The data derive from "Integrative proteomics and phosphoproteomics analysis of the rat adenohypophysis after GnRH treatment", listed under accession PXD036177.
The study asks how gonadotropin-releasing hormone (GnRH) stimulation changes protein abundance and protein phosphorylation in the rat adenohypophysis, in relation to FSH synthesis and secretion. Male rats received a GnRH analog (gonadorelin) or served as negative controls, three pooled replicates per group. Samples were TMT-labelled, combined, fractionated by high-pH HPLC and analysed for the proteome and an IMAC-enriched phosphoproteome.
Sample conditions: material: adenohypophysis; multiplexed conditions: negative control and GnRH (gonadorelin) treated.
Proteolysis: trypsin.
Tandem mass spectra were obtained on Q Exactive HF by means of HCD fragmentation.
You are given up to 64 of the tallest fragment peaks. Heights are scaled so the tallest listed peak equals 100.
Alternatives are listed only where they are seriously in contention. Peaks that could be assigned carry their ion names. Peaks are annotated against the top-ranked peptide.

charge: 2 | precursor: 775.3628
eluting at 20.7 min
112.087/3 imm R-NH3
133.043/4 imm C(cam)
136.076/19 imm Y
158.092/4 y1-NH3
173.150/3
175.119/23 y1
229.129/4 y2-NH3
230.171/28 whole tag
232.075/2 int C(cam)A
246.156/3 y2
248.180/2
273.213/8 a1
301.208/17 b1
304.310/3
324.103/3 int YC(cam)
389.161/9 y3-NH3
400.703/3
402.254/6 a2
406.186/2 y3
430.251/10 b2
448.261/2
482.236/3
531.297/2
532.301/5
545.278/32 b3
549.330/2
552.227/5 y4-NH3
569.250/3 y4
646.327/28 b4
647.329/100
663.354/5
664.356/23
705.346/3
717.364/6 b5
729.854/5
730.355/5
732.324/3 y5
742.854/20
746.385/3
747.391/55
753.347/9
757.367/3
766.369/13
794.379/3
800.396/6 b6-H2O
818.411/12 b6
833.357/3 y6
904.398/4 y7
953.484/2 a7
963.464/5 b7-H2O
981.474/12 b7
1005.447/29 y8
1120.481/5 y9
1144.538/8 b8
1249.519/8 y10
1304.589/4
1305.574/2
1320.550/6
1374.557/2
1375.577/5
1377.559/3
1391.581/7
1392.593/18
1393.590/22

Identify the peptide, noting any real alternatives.
(tmt)-AEDTATYYC(cam)AR (near certain)

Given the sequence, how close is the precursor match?
The deviation from the calculated m/z of 775.3614 is +1.9 ppm.

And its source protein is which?
RCG21092 (rCG_21092, A6KDI1), residues 109 to 119; the same sequence is also encoded elsewhere (other genes: 1).

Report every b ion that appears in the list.
b1, b2, b3, b4, b5, b6, b7 and b8.

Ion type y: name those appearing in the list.
y1, y2, y3, y4, y5, y6, y7, y8, y9 and y10.